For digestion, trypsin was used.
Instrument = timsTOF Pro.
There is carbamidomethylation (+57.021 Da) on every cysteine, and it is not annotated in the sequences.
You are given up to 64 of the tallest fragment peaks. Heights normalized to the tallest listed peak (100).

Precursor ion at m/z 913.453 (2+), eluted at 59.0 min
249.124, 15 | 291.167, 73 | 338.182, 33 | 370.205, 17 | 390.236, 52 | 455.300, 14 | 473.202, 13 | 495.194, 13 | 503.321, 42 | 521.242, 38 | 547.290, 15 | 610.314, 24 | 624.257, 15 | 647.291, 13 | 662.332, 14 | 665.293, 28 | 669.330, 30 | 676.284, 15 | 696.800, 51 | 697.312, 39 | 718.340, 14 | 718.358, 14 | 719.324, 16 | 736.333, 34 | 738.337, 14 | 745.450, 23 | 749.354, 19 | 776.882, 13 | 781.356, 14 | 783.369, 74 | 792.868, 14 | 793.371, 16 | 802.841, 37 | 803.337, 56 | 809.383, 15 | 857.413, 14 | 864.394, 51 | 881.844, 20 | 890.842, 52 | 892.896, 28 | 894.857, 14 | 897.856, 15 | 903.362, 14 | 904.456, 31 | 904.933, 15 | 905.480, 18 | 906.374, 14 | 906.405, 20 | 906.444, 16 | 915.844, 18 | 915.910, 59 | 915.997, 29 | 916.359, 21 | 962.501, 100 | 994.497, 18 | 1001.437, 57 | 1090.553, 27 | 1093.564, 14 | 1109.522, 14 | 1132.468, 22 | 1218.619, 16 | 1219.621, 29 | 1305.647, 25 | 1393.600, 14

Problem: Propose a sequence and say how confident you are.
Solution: FIMESGAQGCEIIVSGK (almost certain)

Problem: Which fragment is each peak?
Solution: 291.167 (y3) | 390.236 (y4) | 503.321 (y5) | 745.450 (y7) | 905.480 (y8) | 962.501 (y9) | 1090.553 (y10) | 1218.619 (y12) | 1305.647 (y13) | 783.369 (y15++) | 521.242 (b4) | 665.293 (b6) | 736.333 (b7) | 864.394 (b8) | 647.291 (b6-H2O) | 904.933 (prec-NH3++)
Apparently also in the isolation window: LKNVFDDGKFDDWVK (2+), giving 455.300 (b4) | 547.290 (y4) | 809.383 (y6) | 994.497 (y8) | 1109.522 (y9)